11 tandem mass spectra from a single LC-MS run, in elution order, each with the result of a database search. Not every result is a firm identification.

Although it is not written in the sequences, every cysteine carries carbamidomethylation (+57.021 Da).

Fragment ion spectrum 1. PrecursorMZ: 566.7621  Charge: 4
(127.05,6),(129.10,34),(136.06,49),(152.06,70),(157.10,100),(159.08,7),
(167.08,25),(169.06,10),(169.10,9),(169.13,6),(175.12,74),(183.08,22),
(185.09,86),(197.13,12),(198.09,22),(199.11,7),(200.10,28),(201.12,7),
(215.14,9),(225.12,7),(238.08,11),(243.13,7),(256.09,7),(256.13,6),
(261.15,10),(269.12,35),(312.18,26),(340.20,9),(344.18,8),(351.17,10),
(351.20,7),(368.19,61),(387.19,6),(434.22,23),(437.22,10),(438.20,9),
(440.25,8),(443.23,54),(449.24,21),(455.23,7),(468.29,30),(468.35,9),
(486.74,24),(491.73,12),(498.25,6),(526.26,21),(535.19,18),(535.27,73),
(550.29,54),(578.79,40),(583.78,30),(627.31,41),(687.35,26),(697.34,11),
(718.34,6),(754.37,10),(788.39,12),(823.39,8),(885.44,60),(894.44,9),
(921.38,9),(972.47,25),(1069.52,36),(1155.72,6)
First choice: AQS(ph)VSLEGSAPSPSPTHTHHR selected as M+1
Match probability: 0.90
Cleavages seen: 12 of 20 | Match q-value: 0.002 | Protein's organism: Mus musculus | Measured neutral mass: 2263.019 Da (M+1 peak)
Annotation: 157.10 int. PS-CO, 185.09 int. PS, 175.12 y1, 535.27 y9 2+, 368.19 b4-H3PO4, 885.44 y7, 550.29 y4, 443.23 y7 2+, 627.31 y11 2+, 578.79 y10 2+, 1069.52 y9, 269.12 b3-H3PO4, 200.10 b2, 687.35 y5, 312.18 y2, 972.47 y8, 167.08 int. PS-H2O, 486.74 y8 2+, 434.22 y7-H2O 2+, 183.08 b2-NH3, 526.26 y9-H2O 2+, 449.24 y3, 535.19 b5-H2O, 788.39 y6, 697.34 y13-H2O 2+, 754.37 b8-H3PO4, 437.22 int. PTHT, 169.10 int. AP, 921.38 b9-H2O, 215.14 int. LE-CO, 344.18 y5 2+, 159.08 int. SA, 201.12 int. SL, 243.13 int. LE, 455.23 b5-H3PO4, 199.11 int. PT, 225.12 y3 2+, 387.19 int. SLEG

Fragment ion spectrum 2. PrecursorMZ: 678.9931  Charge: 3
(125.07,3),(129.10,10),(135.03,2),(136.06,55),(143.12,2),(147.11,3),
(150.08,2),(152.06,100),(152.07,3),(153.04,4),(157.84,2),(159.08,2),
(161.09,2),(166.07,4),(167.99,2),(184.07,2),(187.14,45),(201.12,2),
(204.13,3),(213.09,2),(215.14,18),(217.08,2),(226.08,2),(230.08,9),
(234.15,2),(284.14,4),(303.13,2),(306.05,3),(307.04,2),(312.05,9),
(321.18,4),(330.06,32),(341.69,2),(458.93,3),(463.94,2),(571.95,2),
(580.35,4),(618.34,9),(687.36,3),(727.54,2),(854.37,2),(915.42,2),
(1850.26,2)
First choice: TLLSETSSQSSKS(ph)PSLSSK selected as M+1
Match probability: 0.55
Lower-ranked matches: TLLS(ph)ETSSQSSKSPSLSSK selected as M+1 (0.10); TLLSETSSQSS(ph)KSPSLSSK selected as M+1 (0.05); TLLSETSSQS(ph)SKSPSLSSK selected as M+1 (0.05)
Measured neutral mass: 2033.957 Da (M+1 peak)
Annotation, taking the likeliest candidate: 187.14 a2, 215.14 b2, 129.10 y1-H2O, 618.34 y6, 321.18 y3, 687.36 y7-H3PO4, 147.11 y1, 161.09 y3 2+, 234.15 y2, 303.13 int. SSQ

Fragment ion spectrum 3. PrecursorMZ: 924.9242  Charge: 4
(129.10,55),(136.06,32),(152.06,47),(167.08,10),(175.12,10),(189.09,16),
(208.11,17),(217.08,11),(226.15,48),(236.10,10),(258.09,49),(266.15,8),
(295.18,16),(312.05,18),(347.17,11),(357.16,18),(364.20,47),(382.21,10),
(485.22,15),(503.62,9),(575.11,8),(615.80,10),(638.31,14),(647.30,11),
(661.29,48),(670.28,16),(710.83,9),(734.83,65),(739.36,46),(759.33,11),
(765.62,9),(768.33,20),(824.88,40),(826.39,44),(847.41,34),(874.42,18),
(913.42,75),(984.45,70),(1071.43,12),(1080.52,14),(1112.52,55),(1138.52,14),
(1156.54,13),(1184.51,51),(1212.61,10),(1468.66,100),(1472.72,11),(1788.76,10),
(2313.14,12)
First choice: SEQSHTEQSGIHVDLVSS(ph)PKPCVQASSTSTSTSR selected as M+2
Match probability: 0.90
Lower-ranked matches: SEQSHTEQSGIHVDLVS(ph)SPKPCVQASSTSTSTSR selected as M+2 (0.10)
Cleavages seen: 18 of 33 | Protein's organism: Mus musculus | Measured neutral mass: 3695.668 Da (M+2 peak)
Annotation, taking the likeliest candidate: 1468.66 y14, 913.42 y9, 984.45 y10, 734.83 y14 2+, 1112.52 y11, 1184.51 b11, 258.09 int. PC, 661.29 b12 2+, 226.15 int. PK, 739.36 y7, 826.39 y8, 824.88 b15 2+, 847.41 y16 2+, 768.33 b14 2+, 357.16 int. PCV, 874.42 b16 2+, 189.09 a2, 670.28 b6, 638.31 y6, 1080.52 y20 2+, 1071.43 b10, 217.08 b2, 759.33 b14-H2O 2+, 175.12 y1, 710.83 b13 2+

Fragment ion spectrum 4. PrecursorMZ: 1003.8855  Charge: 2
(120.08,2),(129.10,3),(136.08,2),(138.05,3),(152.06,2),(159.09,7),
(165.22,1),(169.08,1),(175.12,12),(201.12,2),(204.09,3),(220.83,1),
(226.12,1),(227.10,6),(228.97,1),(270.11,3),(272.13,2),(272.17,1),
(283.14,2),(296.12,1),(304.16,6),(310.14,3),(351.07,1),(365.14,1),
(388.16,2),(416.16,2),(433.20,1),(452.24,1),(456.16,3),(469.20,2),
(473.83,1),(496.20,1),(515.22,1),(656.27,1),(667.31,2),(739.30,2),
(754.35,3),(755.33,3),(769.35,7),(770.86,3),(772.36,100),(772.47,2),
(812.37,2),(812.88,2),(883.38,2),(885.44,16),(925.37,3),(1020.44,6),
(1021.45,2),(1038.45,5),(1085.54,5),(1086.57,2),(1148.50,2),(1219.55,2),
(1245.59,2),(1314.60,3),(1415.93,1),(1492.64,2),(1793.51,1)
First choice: DAT(ph)PES(ph)CSLLPQNEER selected as M+1
Match probability: 0.98
Cleavages seen: 6 of 15 | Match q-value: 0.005 | Protein's organism: Mus musculus | Measured neutral mass: 2005.756 Da (M+1 peak)
Annotation: 772.36 y6, 885.44 y7, 175.12 y1, 227.10 int. PE, 304.16 y2, 1314.60 y11-H3PO4, 755.33 y6-NH3, 754.35 y6-H2O, 770.86 y13-H3PO4 2+, 270.11 b3-H3PO4, 1245.59 y10, 469.20 int. PQNE, 201.12 int. SL, 496.20 b5-H3PO4, 433.20 y3, 226.12 int. PQ

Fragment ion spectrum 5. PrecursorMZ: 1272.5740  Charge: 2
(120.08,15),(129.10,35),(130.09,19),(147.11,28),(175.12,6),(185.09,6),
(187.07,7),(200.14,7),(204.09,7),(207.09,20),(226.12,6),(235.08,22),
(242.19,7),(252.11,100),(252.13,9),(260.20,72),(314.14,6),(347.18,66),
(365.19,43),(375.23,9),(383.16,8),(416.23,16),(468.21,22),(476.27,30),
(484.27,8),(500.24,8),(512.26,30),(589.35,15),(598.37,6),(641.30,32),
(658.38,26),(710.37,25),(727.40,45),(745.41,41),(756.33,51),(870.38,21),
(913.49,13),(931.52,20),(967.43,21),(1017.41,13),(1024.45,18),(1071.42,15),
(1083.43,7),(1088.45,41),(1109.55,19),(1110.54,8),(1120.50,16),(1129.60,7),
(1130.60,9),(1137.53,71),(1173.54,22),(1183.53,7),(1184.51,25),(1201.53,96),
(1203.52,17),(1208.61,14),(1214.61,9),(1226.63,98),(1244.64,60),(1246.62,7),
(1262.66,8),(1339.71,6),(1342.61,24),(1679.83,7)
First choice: HNLFEDNM(ox)ALPSESVSS(ph)LTDLK selected as M+1
Match probability: 0.95
Lower-ranked matches: HNLFEDNM(ox)ALPSESVS(ph)SLTDLK selected as M+1 (0.05)
Cleavages seen: 14 of 21 | Protein's organism: Mus musculus | Measured neutral mass: 2543.133 Da (M+1 peak)
Annotation, taking the likeliest candidate: 252.11 b2, 1201.53 b10, 260.20 y2, 1137.53 y20-H2O 2+, 347.18 b3-H2O, 1244.64 y12-H3PO4, 756.33 b6, 365.19 b3, 1088.45 b9, 745.41 y7-H3PO4, 129.10 y1-H2O, 641.30 b5, 512.26 b4, 476.27 y4, 147.11 y1, 658.38 y6-H3PO4, 1184.51 b10-NH3, 1342.61 y12, 235.08 b2-NH3, 1173.54 a10, 870.38 b7, 931.52 y9-H3PO4, 130.09 y1-NH3, 1024.45 b9-CH4SO, 120.08 Imm-F, 589.35 y5, 1071.42 b9-NH3, 1017.41 b8, 375.23 y3, 484.27 a4, 500.24 int. PSESV, 1183.53 b10-H2O, 242.19 y2-H2O, 314.14 int. PSE, 185.09 int. PS

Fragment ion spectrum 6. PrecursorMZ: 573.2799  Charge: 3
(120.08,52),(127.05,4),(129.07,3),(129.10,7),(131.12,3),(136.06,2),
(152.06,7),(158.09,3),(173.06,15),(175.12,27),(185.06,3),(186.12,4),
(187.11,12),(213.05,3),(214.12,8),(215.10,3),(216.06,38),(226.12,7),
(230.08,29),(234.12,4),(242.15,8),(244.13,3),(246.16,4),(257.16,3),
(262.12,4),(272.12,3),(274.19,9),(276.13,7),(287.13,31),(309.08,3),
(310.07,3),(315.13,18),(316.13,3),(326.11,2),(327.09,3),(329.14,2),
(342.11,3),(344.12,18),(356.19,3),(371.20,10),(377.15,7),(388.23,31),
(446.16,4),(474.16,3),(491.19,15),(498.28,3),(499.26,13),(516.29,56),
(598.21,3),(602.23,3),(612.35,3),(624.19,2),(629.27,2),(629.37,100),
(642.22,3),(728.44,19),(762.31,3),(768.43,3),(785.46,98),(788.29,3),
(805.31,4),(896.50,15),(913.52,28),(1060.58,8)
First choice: (carb)-GDVNDNFQGVLQNVR
Match probability: 0.85
Cleavages seen: 11 of 14 | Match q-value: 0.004 | Protein's organism: Mus musculus | Measured neutral mass: 1716.818 Da
Annotation: 629.37 y5, 785.46 y7, 516.29 y4, 120.08 Imm-F, 216.06 b2, 388.23 y3, 287.13 a3, 230.08 int. ND, 913.52 y8, 175.12 y1, 728.44 y6, 344.12 int. NDN, 315.13 b3, 896.50 y8-NH3, 491.19 int. NDNF, 499.26 y4-NH3, 187.11 int. DV-CO, 371.20 y3-NH3, 274.19 y2, 1060.58 y9, 242.15 int. LQ, 214.12 int. VN, 377.15 int. DNF, 276.13 int. FQ, 186.12 int. VN-CO, 262.12 int. NF, 805.31 b7, 234.12 int. NF-CO, 768.43 y7-NH3, 612.35 y5-NH3, 356.19 int. LQN, 498.28 y4-H2O, 257.16 y2-NH3, 158.09 y1-NH3, 215.10 int. DV, 329.14 int. DVN

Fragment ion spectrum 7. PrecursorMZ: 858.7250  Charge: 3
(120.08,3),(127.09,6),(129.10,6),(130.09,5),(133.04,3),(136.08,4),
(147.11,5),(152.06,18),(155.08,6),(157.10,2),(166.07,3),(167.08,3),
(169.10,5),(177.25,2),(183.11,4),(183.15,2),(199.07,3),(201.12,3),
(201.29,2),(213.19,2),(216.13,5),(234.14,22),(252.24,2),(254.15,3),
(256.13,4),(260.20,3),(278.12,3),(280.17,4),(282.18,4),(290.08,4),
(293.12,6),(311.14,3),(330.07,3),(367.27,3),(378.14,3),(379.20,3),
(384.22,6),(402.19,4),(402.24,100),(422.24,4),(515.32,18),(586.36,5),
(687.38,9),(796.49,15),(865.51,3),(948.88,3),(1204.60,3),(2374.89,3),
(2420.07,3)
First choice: LSACEGSVSS(ph)PTLGPSS(ph)PLAIPASK selected as M+1
Match probability: 0.40
Lower-ranked matches: LSACEGS(ph)VSSPTLGPSS(ph)PLAIPASK selected as M+1 (0.15); LSACEGSVS(ph)SPTLGPSS(ph)PLAIPASK selected as M+1 (0.15); LS(ph)ACEGSVSSPTLGPSS(ph)PLAIPASK selected as M+1 (0.05)
Measured neutral mass: 2573.153 Da (M+1 peak)
Annotation, taking the likeliest candidate: 402.24 y4, 234.14 y2, 515.32 y5, 796.49 y8, 384.22 y4-H2O, 127.09 int. GP-CO, 155.08 int. GP, 129.10 y1-H2O, 130.09 y1-NH3, 169.10 int. PA, 216.13 y2-H2O, 147.11 y1, 586.36 y6, 290.08 int. CE, 183.11 b2-H2O, 256.13 int. PAS, 282.18 int. PLA, 865.51 y9-H3PO4, 378.14 int. S(ph)PL, 1204.60 y12, 133.04 Imm-C(cam), 254.15 b3-H2O, 201.12 b2

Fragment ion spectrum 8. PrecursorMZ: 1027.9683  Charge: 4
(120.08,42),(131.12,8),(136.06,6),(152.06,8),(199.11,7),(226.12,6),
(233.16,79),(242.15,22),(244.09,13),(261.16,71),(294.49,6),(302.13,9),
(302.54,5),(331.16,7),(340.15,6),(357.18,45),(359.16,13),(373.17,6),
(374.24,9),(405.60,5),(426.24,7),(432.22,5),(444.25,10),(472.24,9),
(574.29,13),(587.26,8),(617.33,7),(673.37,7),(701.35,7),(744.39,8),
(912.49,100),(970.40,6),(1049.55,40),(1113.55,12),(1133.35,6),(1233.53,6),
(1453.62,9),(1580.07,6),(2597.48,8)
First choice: FILQDLGSDVIPEDDEERGELY(ph)DDVDHPAAVSSPQR selected as M+2
Match probability: 0.60
Lower-ranked matches: FILQDLGS(ph)DVIPEDDEERGELYDDVDHPAAVSSPQR selected as M+2 (0.30)
Protein's organism: Mus musculus | Measured neutral mass: 4107.844 Da (M+2 peak)
Annotation, taking the likeliest candidate: 912.49 y9, 233.16 a2, 261.16 b2, 357.18 int. LQD, 120.08 Imm-F, 1049.55 y10, 242.15 int. LQ, 244.09 int. QD, 359.16 int. GSDV, 574.29 y5, 374.24 b3, 302.13 int. SDV, 1453.62 y25 2+, 744.39 y7, 617.33 b5, 673.37 y6, 426.24 int. PAAVS, 373.17 int. DLGS

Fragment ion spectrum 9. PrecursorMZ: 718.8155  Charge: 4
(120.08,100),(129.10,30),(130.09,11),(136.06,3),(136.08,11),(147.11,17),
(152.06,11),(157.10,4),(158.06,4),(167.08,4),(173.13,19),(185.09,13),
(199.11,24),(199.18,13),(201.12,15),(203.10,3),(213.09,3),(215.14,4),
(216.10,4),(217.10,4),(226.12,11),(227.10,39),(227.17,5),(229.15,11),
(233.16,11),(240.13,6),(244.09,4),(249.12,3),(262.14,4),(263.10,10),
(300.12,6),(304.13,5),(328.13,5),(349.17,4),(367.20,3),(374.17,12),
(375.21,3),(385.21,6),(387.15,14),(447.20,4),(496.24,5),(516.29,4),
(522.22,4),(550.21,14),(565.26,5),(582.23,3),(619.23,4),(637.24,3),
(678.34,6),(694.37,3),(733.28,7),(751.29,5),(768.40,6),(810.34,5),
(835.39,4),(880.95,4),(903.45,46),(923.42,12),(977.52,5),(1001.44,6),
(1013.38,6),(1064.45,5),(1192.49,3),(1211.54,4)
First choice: SPSDYSNFDPEFLNEKPQLS(ph)FSDK selected as M+1
Match probability: 0.98
Cleavages seen: 12 of 23 | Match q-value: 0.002 | Protein's organism: Mus musculus | Measured neutral mass: 2871.233 Da (M+1 peak)
Annotation: 120.08 Imm-F, 903.45 y8-H3PO4, 227.10 int. PE, 129.10 y1-H2O, 199.11 int. PE-CO, 147.11 y1, 550.21 b5, 387.15 b4, 185.09 b2, 374.17 int. PEF, 226.12 int. PQ, 130.09 y1-NH3, 136.08 Imm-Y, 263.10 int. FD, 733.28 b7-H2O, 678.34 y6-H3PO4, 300.12 int. PSD, 1013.38 b9, 1001.44 y8, 496.24 y4, 751.29 b7, 565.26 y9 2+, 349.17 y3, 880.95 y15-H3PO4 2+, 522.22 a5, 216.10 int. NE-CO, 167.08 b2-H2O, 262.14 y2, 619.23 b6-H2O, 244.09 int. NE, 157.10 a2, 694.37 y12-H3PO4 2+, 213.09 int. DP, 375.21 int. FLN, 637.24 b6

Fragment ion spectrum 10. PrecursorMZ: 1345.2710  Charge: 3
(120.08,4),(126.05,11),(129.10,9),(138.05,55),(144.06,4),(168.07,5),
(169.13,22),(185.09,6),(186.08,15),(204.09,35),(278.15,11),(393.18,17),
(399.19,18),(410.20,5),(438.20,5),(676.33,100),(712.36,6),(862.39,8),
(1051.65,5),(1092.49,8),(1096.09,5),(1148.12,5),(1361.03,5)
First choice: NSGPVSEVNTGFS(ph)PEVKEELNGSFLNQTEADPSVDMK selected as M+1
Match probability: 0.30
Lower-ranked matches: NSGPVSEVNTGFSPEVKEELNGS(ph)FLNQTEADPSVDMK selected as M+1 (0.05); NSGPVS(ph)EVNTGFSPEVKEELNGSFLNQTEADPSVDMK selected as M+1 (0.05); NS(ph)GPVSEVNTGFSPEVKEELN(deam)GSFLNQTEADPSVDMK (0.05)
Measured neutral mass: 4032.791 Da (M+1 peak)
Annotation, taking the likeliest candidate: 676.33 y6, 399.19 int. DPSV, 393.18 y3, 278.15 y2, 129.10 y1-H2O, 1092.49 y10, 862.39 y8, 185.09 int. PS, 438.20 b5-NH3, 120.08 Imm-F

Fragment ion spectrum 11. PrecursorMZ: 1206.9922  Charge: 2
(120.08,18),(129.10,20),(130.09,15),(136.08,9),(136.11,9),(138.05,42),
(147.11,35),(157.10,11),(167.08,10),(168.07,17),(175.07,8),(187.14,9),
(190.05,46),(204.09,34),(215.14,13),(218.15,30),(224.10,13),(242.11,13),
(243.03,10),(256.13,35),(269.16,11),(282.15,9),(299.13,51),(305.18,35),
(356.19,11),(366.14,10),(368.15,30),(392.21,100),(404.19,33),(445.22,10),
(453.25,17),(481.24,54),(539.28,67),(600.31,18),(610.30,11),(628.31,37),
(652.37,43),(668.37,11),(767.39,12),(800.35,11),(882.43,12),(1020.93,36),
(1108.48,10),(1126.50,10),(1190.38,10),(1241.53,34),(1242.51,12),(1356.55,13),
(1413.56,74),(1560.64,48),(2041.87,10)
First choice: SSVPS(ph)GGSLFGDDEDDDLFSSAK selected as M+1
Match probability: 0.55
Lower-ranked matches: SSVPSGGS(ph)LFGDDEDDDLFSSAK selected as M+1 (0.35); SS(ph)VPSGGSLFGDDEDDDLFSSAK selected as M+1 (0.05)
Protein's organism: Mus musculus | Measured neutral mass: 2411.970 Da (M+1 peak)
Annotation, taking the likeliest candidate: 392.21 y4, 1413.56 y13, 539.28 y5, 1560.64 y14, 652.37 y6, 1020.93 y20-H3PO4 2+, 147.11 y1, 305.18 y3, 256.13 b3-H2O, 1241.53 y11, 218.15 y2, 129.10 y1-H2O, 120.08 Imm-F, 130.09 y1-NH3, 1356.55 y12, 767.39 y7, 882.43 y8, 1108.48 y10-H2O, 1126.50 y10, 175.07 b2

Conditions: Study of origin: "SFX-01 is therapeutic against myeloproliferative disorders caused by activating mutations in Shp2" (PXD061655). Taxon: Mus musculus. Conditions of this sample: material: CD11b+ myeloid bone marrow cells; genotype: Ptpn11 D61G heterozygous; time: 2 h; medium: serum-free medium; extract: TiO2-enriched phosphopeptides. Proteolytic enzyme: trypsin. Measured on Q Exactive.